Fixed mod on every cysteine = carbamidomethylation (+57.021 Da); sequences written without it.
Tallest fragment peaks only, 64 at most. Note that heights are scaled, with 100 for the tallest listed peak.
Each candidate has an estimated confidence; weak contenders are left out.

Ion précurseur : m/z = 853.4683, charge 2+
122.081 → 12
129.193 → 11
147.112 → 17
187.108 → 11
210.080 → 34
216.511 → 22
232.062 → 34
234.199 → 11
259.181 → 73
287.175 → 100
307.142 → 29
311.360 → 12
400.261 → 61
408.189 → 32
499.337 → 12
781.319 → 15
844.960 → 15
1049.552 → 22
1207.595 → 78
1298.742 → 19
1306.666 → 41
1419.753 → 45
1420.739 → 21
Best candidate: [+26.0157]-FLLVSAGDRVTITCK
Probability correct: 0.85
Mods: an acetaldehyde adduct on the N-terminus | Calculated monoisotopic mass: 1704.9233 Da | Precursor mass error: -0.7 ppm | Intensity explained: 76% | Precursor neutral mass: 1704.922 Da | Residues whose order the peaks leave open: F1-L2, S5-A6, G7-I12
Fragment annotation:
147.11 → y1
187.11 → int VS
259.18 → a2
287.18 → b2
307.14 → y2
400.26 → b3
408.19 → y3
499.34 → b4
844.96 → prec-NH3 2+
1049.55 → y9
1207.60 → y11
1298.74 → b12
1306.67 → y12
1419.75 → y13

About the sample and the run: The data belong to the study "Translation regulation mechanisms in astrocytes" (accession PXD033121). This sample is of Mus musculus origin. Enzymatic digestion was performed using trypsin. Fragment spectra were generated by HCD and measured on Q Exactive HF.